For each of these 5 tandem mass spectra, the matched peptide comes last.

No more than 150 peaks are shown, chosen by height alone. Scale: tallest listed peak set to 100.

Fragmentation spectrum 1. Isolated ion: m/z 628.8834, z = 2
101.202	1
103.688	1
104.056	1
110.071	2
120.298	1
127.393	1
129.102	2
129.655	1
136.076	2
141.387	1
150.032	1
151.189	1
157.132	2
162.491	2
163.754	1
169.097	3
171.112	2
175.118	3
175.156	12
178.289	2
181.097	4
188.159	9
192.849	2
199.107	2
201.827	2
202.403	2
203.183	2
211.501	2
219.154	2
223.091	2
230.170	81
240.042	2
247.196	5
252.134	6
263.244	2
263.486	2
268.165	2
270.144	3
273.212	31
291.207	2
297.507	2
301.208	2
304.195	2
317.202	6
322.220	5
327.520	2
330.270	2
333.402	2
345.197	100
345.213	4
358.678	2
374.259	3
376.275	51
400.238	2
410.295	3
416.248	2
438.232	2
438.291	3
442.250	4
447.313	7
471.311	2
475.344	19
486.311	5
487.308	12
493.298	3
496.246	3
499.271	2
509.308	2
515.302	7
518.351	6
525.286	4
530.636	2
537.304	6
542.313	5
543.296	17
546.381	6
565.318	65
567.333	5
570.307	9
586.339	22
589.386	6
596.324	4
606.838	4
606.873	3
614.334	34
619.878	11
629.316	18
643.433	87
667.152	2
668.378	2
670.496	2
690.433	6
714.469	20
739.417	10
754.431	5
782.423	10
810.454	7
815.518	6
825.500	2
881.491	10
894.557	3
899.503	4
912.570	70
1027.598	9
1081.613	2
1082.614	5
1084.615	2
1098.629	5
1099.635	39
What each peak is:
* 376.275 = y1 +K[TMT6plex]
* 475.344 = y2 +V
* 546.381 = y3 +A
* 643.433 = y4 +P
* 322.220 = y4^2
* 714.469 = y5 +A
* 815.518 = y6 +T
* 912.570 = y7 +P
* 345.197 = b1 +[TMT6plex]-D
* 442.250 = b2 +P
* 543.296 = b3 +T
* 614.334 = b4 +A
* 782.423 = b6 +PA
* 881.491 = b7 +V
* 894.557 = y7-18
* 525.286 = b3-18
* 596.324 = b4-18
* 317.202 = a1
* 515.302 = a3
* 586.339 = a4
* 754.431 = a6
* 619.878 = p-18^2
* 169.097 = int(AP)
* 171.112 = int(AV)
* 181.097 = int(PT-18)
* 199.107 = int(PT)
* 252.134 = int(PTA-18)
* 268.165 = int(PAV)
* 270.144 = int(PTA)
* 438.232 = int(PTAPA)
* 537.304 = int(PTAPAV)
* 230.170 = cleaved tag
Rank 1: [TMT6plex]-DPTAPAVK[TMT6plex]
Match probability: 99%
Monoisotopic mass: 1255.7542 Da
Explained intensity: 61%
Bonds covered: 7 of 7
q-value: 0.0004
Organism: Mus musculus

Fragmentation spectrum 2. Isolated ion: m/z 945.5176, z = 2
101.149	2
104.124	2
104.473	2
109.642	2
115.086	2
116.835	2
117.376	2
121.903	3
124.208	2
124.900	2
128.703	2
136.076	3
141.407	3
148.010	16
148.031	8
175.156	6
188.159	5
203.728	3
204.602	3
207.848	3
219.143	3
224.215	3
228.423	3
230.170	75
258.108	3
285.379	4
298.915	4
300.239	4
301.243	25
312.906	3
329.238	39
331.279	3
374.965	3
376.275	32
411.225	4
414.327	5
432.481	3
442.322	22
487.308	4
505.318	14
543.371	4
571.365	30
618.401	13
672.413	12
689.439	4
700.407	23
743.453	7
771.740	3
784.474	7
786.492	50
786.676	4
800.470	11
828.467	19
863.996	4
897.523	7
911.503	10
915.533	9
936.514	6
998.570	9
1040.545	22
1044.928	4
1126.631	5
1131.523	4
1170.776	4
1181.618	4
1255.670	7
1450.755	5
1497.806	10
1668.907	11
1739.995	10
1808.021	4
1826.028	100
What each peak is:
* 376.275 = y1 +K[TMT6plex]
* 505.318 = y2 +E
* 618.401 = y3 +L
* 689.439 = y4 +A
* 786.492 = y5 +P
* 915.533 = y6 +E
* 329.238 = b1 +[TMT6plex]-V
* 442.322 = b2 +I
* 571.365 = b3 +E
* 700.407 = b4 +E
* 828.467 = b5 +Q
* 487.308 = y2-18
* 672.413 = y4-17
* 897.523 = y6-18
* 998.570 = y7-64
* 1126.631 = y8-64
* 1255.670 = y9-64
* 1497.806 = y11-64
* 911.503 = b6-64
* 1040.545 = b7-64
* 1450.755 = b11-64
* 301.243 = a1
* 414.327 = a2
* 543.371 = a3
* 800.470 = a5
* 936.514 = p-18^2
* 258.108 = int(EQ)
* 411.225 = int(EPAL)
* 230.170 = cleaved tag
Rank 1: [TMT6plex]-VIEEQM[Oxidation]EPALEK[TMT6plex]
Match probability: 99%
Monoisotopic mass: 1889.0222 Da
Explained intensity: 64%
Bonds covered: 11 of 11
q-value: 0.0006
Organism: Mus musculus

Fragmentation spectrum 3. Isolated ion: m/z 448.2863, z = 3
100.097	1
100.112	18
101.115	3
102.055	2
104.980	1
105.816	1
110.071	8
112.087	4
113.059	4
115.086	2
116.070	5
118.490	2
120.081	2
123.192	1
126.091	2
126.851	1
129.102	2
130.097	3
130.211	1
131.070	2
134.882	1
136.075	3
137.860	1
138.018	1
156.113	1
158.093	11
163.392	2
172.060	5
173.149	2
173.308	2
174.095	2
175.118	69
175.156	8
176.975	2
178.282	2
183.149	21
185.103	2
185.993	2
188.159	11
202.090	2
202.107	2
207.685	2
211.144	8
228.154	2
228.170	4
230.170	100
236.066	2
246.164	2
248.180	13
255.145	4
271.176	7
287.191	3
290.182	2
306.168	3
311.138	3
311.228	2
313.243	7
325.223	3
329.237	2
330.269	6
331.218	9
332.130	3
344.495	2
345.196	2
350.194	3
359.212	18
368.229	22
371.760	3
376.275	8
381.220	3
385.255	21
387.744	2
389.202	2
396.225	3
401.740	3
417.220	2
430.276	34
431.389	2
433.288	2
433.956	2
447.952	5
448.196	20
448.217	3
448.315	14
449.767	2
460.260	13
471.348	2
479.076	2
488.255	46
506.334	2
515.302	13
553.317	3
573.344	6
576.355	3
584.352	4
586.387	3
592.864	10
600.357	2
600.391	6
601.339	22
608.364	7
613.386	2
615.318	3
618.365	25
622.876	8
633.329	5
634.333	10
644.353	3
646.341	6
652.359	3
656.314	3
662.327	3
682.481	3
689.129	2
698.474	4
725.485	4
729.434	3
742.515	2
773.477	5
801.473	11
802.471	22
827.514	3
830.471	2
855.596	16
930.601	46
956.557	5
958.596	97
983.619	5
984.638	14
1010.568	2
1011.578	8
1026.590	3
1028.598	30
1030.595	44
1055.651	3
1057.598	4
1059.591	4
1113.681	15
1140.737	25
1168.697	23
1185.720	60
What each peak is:
* 175.118 = y1 +R
* 385.255 = y3 +PI
* 742.515 = y4 +K[TMT6plex]
* 371.760 = y4^2
* 855.596 = y5 +L
* 984.638 = y6 +E
* 359.212 = b1 +[TMT6plex]-E
* 488.255 = b2 +E
* 601.339 = b3 +L
* 958.596 = b4 +K[TMT6plex]
* 1055.651 = b5 +P
* 158.093 = y1-17
* 271.176 = y2-17
* 368.229 = y3-17
* 725.485 = y4-17
* 576.355 = b6-17^2
* 331.218 = a1
* 460.260 = a2
* 573.344 = a3
* 930.601 = a4
* 600.391 = int(ELK[TMT6plex])
* 102.055 = E immonium
* 112.087 = R-17 immonium
* 230.170 = cleaved tag
Rank 1: [TMT6plex]-EELK[TMT6plex]PIR
Match probability: 99%
Monoisotopic mass: 1341.8386 Da
Explained intensity: 43%
Bonds covered: 6 of 6
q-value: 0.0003
Organism: Mus musculus

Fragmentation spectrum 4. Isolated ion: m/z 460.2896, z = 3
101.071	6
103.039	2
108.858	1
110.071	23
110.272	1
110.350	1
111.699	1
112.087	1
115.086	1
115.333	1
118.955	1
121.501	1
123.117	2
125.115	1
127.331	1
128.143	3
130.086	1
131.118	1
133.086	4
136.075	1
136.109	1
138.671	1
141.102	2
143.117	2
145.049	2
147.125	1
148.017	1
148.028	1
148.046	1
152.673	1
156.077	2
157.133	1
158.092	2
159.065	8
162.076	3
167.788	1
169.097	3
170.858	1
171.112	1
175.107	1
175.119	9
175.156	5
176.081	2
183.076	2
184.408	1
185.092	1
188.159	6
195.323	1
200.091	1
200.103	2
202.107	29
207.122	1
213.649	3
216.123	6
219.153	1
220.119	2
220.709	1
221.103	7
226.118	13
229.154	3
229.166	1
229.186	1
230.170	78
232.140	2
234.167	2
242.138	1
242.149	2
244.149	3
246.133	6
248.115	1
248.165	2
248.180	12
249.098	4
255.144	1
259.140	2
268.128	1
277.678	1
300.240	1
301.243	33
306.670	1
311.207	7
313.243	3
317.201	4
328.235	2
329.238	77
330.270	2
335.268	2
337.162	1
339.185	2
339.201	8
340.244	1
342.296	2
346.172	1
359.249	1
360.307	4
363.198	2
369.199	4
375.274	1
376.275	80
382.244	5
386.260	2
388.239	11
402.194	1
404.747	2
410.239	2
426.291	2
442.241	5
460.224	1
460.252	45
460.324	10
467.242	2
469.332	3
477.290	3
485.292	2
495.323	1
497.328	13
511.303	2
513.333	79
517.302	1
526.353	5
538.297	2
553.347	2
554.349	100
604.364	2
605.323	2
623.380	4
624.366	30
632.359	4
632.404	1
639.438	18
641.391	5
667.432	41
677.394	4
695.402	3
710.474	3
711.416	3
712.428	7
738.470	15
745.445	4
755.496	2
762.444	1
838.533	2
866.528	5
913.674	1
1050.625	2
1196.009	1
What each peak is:
* 376.275 = y1 +K[TMT6plex]
* 513.333 = y2 +H
* 641.391 = y3 +Q
* 712.428 = y4 +A
* 477.290 = y7^2 +AGL
* 1050.625 = y8 +P
* 329.238 = b1 +[TMT6plex]-V
* 426.291 = b2 +P
* 497.328 = b3 +A
* 554.349 = b4 +G
* 667.432 = b5 +L
* 738.470 = b6 +A
* 866.528 = b7 +Q
* 359.249 = y1-17
* 495.323 = y2-18
* 623.380 = y3-18
* 624.366 = y3-17
* 695.402 = y4-17
* 404.747 = y5-17^2
* 517.302 = y8-17^2
* 301.243 = a1
* 469.332 = a3
* 526.353 = a4
* 639.438 = a5
* 710.474 = a6
* 838.533 = a7
* 141.102 = int(PA-28)
* 143.117 = int(GL-28)
* 169.097 = int(PA)
* 171.112 = int(GL)
* 200.103 = int(AQ)
* 226.118 = int(PAG)
* 242.149 = int(AGL)
* 337.162 = int(AQH)
* 339.201 = int(PAGL)
* 410.239 = int(PAGLA)
* 538.297 = int(PAGLAQ)
* 101.071 = Q immonium
* 110.071 = H immonium
* 230.170 = cleaved tag
Rank 1: [TMT6plex]-VPAGLAQHK[TMT6plex]
Match probability: 99%
Monoisotopic mass: 1377.8498 Da
Explained intensity: 67%
Bonds covered: 8 of 8
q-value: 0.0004
Organism: Mus musculus

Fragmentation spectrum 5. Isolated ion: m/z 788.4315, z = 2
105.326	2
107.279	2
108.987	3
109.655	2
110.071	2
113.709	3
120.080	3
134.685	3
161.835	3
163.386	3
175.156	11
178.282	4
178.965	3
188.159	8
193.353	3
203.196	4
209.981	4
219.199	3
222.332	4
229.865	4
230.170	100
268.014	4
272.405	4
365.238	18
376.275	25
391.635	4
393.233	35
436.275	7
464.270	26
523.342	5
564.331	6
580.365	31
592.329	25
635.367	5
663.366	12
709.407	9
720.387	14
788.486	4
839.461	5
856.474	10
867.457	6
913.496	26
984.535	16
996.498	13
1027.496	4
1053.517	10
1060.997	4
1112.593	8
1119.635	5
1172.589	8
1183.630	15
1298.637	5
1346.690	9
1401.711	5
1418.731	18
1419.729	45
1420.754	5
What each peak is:
* 376.275 = y1 +K[TMT6plex]
* 523.342 = y2 +F
* 580.365 = y3 +G
* 709.407 = y4 +E
* 856.474 = y5 +F
* 913.496 = y6 +G
* 984.535 = y7 +A
* 1112.593 = y8 +Q
* 1183.630 = y9 +A
* 393.233 = b1 +[TMT6plex]-Y
* 464.270 = b2 +A
* 592.329 = b3 +Q
* 663.366 = b4 +A
* 720.387 = b5 +G
* 867.457 = b6 +F
* 996.498 = b7 +E
* 1053.517 = b8 +G
* 365.238 = a1
* 436.275 = a2
* 564.331 = a3
* 635.367 = a4
* 839.461 = a6
* 120.080 = F immonium
* 230.170 = cleaved tag
Rank 1: [TMT6plex]-YAQAGFEGFK[TMT6plex]
Match probability: 99%
Monoisotopic mass: 1574.8499 Da
Explained intensity: 69%
Bonds covered: 9 of 9
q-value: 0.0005
Organism: Mus musculus

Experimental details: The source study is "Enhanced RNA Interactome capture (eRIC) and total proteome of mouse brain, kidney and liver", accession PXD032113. The sample is from Mus musculus. The digestion used trypsin. The peptides were measured on Orbitrap Fusion Lumos.